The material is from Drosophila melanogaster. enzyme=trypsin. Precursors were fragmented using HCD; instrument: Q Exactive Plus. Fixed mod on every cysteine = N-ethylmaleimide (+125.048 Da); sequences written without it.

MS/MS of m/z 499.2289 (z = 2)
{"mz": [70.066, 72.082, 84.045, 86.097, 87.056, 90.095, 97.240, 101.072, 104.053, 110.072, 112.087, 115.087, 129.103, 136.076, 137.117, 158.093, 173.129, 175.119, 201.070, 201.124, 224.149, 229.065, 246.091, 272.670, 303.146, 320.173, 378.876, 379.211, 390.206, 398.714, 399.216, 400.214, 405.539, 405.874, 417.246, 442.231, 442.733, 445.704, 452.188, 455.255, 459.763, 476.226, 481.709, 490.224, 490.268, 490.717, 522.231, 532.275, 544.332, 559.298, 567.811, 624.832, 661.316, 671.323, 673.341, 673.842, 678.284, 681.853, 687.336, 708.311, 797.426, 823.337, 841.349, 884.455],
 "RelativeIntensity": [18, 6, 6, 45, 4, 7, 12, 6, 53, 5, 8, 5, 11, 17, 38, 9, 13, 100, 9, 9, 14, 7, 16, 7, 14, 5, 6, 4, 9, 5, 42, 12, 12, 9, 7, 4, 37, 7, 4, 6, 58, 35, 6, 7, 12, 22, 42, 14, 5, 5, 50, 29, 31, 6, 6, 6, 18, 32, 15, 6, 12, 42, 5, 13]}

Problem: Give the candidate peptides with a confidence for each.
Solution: YRSDWDR, 85%

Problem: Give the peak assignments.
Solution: y1 175.12, b4 522.23, b6 823.34, y3 476.23, prec-NH3²⁺ 490.72, y5 678.28, Imm-Y 136.08, b2-NH3 303.15, y1-NH3 158.09, Imm-R-NH3 112.09, prec-H2O²⁺ 490.22, b5 708.31, b2 320.17, a3 379.21

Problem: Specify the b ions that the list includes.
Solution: b2, b4, b5 and b6.

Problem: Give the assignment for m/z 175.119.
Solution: At m/z 175.119: y1, corresponding to the last residue (R), charge 1+.

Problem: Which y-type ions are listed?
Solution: y1, y3 and y5.

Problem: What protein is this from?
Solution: Protein ROP (Rop, Q07327), residues 202 to 208.